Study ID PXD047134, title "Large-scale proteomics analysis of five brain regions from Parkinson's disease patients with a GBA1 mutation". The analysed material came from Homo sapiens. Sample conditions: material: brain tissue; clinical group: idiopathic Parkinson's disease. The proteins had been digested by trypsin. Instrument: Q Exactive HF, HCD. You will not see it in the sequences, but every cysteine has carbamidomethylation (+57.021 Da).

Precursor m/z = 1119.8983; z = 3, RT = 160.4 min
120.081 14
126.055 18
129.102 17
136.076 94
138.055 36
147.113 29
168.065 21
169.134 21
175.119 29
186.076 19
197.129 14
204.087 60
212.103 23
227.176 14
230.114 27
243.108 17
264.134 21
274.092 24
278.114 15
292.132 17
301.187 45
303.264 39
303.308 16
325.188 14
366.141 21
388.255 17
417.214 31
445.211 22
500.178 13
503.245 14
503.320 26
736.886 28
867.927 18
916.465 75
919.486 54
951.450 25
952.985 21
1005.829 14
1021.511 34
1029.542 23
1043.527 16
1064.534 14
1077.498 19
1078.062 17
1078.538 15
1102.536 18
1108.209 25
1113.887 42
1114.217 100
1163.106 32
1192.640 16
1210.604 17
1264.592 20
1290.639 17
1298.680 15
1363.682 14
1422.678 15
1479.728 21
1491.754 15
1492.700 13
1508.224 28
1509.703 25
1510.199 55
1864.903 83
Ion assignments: imm(F) = 120.08 | y1-H2O = 129.10 | y1 = 147.11 | b2-H2O = 212.10 | b2 = 230.11 | b3-H2O = 325.19 | y5 = 503.32 | y16²⁺ = 867.93 | y18²⁺ = 952.99 | y29³⁺ = 1005.83 | y19²⁺ = 1021.51 | y30³⁺ = 1043.53 | y20²⁺ = 1078.06 | prec-H2O³⁺ = 1113.89 | prec-NH3³⁺ = 1114.22 | y22²⁺ = 1163.11 | y11 = 1192.64 | y12-NH3 = 1290.64 | y25²⁺ = 1298.68 | y28²⁺ = 1479.73 | y29²⁺ = 1508.22
Proposed sequence: QTIGN[Deamidated]SCGTIGLIHAVANNQDKLGFEDGSVLK, very likely
Chemical formula: C143H233N41O50S; Precursor error: +1.8 ppm; Bond coverage: 12 of 31; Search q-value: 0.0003; Organism: Homo sapiens